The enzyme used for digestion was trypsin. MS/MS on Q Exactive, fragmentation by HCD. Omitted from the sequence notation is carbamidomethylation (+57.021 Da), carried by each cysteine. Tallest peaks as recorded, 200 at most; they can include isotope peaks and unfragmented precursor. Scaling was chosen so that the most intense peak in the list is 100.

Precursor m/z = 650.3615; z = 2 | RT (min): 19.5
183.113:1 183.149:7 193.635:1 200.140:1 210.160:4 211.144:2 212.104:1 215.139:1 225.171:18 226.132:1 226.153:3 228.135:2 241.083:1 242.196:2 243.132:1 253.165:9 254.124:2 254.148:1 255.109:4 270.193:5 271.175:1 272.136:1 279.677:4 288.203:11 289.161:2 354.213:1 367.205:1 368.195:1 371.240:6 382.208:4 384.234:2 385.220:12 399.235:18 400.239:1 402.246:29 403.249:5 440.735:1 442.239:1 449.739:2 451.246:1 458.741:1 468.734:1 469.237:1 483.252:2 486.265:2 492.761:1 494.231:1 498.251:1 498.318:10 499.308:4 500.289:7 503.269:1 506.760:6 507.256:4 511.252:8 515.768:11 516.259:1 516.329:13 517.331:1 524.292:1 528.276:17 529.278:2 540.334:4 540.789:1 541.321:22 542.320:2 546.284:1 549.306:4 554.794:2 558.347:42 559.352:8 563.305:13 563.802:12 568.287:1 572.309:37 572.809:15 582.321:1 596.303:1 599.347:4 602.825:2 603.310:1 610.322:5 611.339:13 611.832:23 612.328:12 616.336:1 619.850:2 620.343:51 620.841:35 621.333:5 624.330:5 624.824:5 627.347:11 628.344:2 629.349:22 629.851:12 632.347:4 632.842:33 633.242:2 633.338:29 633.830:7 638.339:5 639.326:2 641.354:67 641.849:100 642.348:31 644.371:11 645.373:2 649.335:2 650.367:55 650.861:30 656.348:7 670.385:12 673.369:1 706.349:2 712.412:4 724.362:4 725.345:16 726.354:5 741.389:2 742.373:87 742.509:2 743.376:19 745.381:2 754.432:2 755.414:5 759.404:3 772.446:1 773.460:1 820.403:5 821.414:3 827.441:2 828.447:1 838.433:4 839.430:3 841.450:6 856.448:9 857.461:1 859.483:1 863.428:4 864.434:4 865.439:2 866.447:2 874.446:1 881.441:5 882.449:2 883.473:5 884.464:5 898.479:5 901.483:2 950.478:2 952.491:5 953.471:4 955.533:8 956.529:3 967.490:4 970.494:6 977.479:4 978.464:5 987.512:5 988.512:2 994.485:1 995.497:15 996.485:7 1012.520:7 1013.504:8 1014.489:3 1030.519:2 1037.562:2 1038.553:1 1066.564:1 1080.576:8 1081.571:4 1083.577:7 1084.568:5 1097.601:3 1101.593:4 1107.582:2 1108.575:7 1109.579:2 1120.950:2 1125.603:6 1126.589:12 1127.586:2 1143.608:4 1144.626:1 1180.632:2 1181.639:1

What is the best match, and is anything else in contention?
RLEEVDRNIR
Estimated probability: 0.99
Alternative assignments: none close

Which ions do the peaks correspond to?
200.140 -> NI-CO internal; 215.139 -> LE-CO internal; 228.135 -> NI internal; 242.196 -> a(2); 243.132 -> LE internal; 253.165 -> b(2)-NH3; 270.193 -> b(2); 271.175 -> y(2)-NH3; 272.136 -> DR internal; 288.203 -> y(2); 371.240 -> a(3); 382.208 -> b(3)-NH3; 384.234 -> y(3)-H2O; 385.220 -> y(3)-NH3; 399.235 -> b(3); 400.239 -> b(3) iso1; 402.246 -> y(3); 403.249 -> y(3) iso1; 440.735 -> b(7)-H2O 2+; 442.239 -> y(7)-H2O 2+; 449.739 -> b(7) 2+; 451.246 -> y(7) 2+; 498.251 -> b(8)-NH3 2+; 506.760 -> b(8) 2+; 507.256 -> y(8)-NH3 2+; 511.252 -> b(4)-NH3; 515.768 -> y(8) 2+; 528.276 -> b(4); 529.278 -> b(4) iso1; 540.334 -> y(4)-H2O; 541.321 -> y(4)-NH3; 542.320 -> y(4)-NH3 iso1; 554.794 -> b(9)-NH3 2+; 558.347 -> y(4); 559.352 -> y(4) iso1; 563.305 -> b(9) 2+; 563.802 -> b(9) 2+ iso1; 572.309 -> y(9) 2+; 572.809 -> y(9) 2+ iso1; 599.347 -> a(5); 610.322 -> b(5)-NH3; 627.347 -> b(5); 641.354 -> prec-H2O 2+; 641.849 -> prec-NH3 2+; 642.348 -> prec-NH3 2+ iso1; 656.348 -> y(5)-NH3; 673.369 -> y(5); 724.362 -> b(6)-H2O; 725.345 -> b(6)-NH3; 726.354 -> b(6)-NH3 iso1; 742.373 -> b(6); 743.376 -> b(6) iso1; 754.432 -> y(6)-H2O; 755.414 -> y(6)-NH3; 772.446 -> y(6); 881.441 -> b(7)-NH3; 882.449 -> b(7)-NH3 iso1; 883.473 -> y(7)-H2O; 884.464 -> y(7)-NH3; 898.479 -> b(7); 901.483 -> y(7); 995.497 -> b(8)-NH3; 1012.520 -> b(8); 1013.504 -> y(8)-NH3; 1030.519 -> y(8); 1097.601 -> a(9); 1107.582 -> b(9)-H2O; 1108.575 -> b(9)-NH3; 1109.579 -> b(9)-NH3 iso1; 1125.603 -> b(9); 1126.589 -> y(9)-NH3; 1127.586 -> y(9)-NH3 iso1; 1143.608 -> y(9)